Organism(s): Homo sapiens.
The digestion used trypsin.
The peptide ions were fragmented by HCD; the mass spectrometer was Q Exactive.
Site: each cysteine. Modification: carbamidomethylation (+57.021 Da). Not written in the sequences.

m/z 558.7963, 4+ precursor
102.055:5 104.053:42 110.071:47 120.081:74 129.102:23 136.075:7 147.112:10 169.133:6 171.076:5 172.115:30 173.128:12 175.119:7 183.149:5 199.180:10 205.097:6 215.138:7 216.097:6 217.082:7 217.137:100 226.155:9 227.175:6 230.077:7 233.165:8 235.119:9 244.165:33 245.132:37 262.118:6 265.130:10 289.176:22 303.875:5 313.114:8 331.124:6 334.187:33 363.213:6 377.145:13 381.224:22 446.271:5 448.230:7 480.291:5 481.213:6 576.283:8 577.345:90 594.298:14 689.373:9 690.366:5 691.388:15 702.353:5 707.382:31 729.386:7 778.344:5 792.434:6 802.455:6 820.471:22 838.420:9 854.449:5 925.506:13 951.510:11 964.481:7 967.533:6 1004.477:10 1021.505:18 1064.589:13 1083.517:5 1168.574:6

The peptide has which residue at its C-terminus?
K (lysine).

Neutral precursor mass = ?
Applying (m/z − 1.00728) × 4 yields 2231.156 Da.

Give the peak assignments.
Imm-M	104.053
Imm-H	110.071
Imm-F	120.081
y1-H2O	129.102
y1	147.112
LI-CO internal	199.180
FG internal	205.097
TL internal	215.138
TN internal	216.097
DT internal	217.082
a2	217.137
y2-H2O	226.155
LI internal	227.175
GGD internal	230.077
HP internal	235.119
y2	244.165
b2	245.132
FGG internal	262.118
y5²⁺	289.176
DTN-H2O internal	313.114
DTN internal	331.124
PVH internal	334.187
y3-H2O	363.213
FGGD internal	377.145
y3	381.224
NPVH internal	448.230
y4	480.291
NQHT internal	481.213
y11-NH3²⁺	576.283
y5	577.345
y6	691.388
y7	792.434
b7	838.420
b8	951.510
y9	964.481
y10-NH3	1004.477
y10	1021.505
b9	1064.589
y11	1168.574

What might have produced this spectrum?
MLINQHTLLFGGDTNPVHPK (confidence 99%)